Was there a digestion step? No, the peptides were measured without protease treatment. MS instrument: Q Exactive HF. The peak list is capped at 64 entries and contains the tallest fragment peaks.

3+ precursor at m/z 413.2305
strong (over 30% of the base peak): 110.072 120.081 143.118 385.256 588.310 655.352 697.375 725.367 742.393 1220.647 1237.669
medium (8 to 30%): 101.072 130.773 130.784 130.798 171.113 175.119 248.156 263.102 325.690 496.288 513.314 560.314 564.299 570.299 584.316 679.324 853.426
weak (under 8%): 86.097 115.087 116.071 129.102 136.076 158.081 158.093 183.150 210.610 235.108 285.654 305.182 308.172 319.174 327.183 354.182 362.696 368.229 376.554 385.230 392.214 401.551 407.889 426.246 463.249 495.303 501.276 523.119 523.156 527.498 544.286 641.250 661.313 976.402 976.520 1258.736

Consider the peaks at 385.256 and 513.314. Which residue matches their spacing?
The gap equals 128.058 and corresponds to glutamine (Q), which has a residue mass of 128.059.

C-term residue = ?
Arginine (R).

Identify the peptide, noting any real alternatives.
  RSSLGSHQLPR - very high

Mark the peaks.
mz,ion
86.10,immonium L/I
101.07,immonium Q
110.07,immonium H
143.12,int. LG-CO
158.09,y1-NH3
171.11,int. LG
175.12,y1
285.65,b6-H2O++
325.69,y5++
354.18,b7-H2O++
368.23,y3-NH3
385.26,y3
426.25,b4-H2O
495.30,y4-H2O
496.29,y4-NH3
501.28,b5
513.31,y4
560.31,a6
570.30,b6-H2O
588.31,b6
697.38,a7
725.37,b7
853.43,b8
1237.67,prec

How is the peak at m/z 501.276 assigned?
The ion b5 gives the peak at m/z 501.276; it corresponds to the first 5 residues (RSSLG), charge 1+.

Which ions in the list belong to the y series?
y1, y3, y4 and y5.